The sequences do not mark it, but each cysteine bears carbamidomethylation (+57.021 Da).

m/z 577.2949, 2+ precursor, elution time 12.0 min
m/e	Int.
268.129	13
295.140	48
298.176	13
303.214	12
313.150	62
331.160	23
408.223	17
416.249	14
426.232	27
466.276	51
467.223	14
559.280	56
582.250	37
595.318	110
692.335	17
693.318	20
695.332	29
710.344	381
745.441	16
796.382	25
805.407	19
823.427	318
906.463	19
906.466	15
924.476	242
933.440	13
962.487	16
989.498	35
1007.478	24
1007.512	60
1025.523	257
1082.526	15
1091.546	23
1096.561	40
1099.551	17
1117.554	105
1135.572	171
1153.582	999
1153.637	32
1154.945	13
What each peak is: 303.214 (y2+ +RK) | 466.276 (y3+ +Y) | 595.318 (y4+ +E) | 710.344 (y5+ +D) | 823.427 (y6+ +L) | 924.476 (y7+ +T) | 1025.523 (y8+ +T) | 1096.561 (y9+ +A) | 331.160 (b4+) | 1007.478 (b9+) | 692.335 (y5-H2O+) | 693.318 (y5-NH3+) | 906.466 (y7-H2O+) | 1007.512 (y8-H2O+) | 313.150 (b4-H2O+) | 426.232 (b5-H2O+) | 1153.582 (precursor+)
Match: GATTLDEYRK (prob. 99%)
PTMs: none
Formula: C49H80N14O18
Calculated monoisotopic mass: 1152.5775 Da
Bond coverage: 9 of 9

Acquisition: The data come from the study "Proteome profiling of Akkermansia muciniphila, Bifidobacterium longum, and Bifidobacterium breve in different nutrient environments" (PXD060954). The sample is from Akkermansia muciniphila ATCC BAA-835. Enzyme used for proteolysis: trypsin. Measurements were performed with timsTOF Pro as the instrument.